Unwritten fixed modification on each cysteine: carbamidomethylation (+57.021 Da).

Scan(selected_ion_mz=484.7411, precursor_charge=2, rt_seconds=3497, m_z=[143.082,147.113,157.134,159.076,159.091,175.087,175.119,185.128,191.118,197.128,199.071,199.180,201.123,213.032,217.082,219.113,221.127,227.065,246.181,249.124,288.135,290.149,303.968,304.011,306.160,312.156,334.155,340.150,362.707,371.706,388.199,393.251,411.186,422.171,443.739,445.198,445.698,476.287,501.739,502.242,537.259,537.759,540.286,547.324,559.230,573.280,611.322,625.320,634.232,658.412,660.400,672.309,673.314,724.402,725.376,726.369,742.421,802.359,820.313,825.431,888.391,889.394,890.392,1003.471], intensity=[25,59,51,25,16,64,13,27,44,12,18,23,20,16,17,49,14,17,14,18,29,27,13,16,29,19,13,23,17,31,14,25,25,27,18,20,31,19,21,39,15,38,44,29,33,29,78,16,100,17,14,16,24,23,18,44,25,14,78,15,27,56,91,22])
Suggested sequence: EDLAM[Oxidation]FVK
How sure: 99%
Close rivals: none in contention
PTMs: oxidation on M5; Mass error: -0.8 ppm; Share of listed intensity explained: 21%; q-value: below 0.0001; From protein: procollagen-proline 3-dioxygenase (P3H2, A6QLY3); Measured neutral mass: 967.468 Da
Annotation: y1 (147.11), a2 (217.08), b2-18 (227.07), y2 (246.18), b3-18 (340.15), y6^2 (362.71), y3 (393.25), b4-18 (411.19), y4-64 (476.29), y4 (540.29), y5-64 (547.32), y5 (611.32), y6 (724.40)
Looks chimeric with: GTFAALSELHCDK [z=3] - b2 (159.08), y3 (422.17), y4 (559.23), y5 (672.31), y7 (888.39)

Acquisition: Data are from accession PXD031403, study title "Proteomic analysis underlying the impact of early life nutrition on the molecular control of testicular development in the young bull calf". The specimen is from Bos taurus. Testis tissue homogenized, digested with PreOmics iST kit; label-free DDA on Q Exactive HF-X with M-Class UPLC, C18 column, 85 min gradient. Conditions of this sample: material: testes parenchyma. Digest: trypsin. Fragmentation: HCD.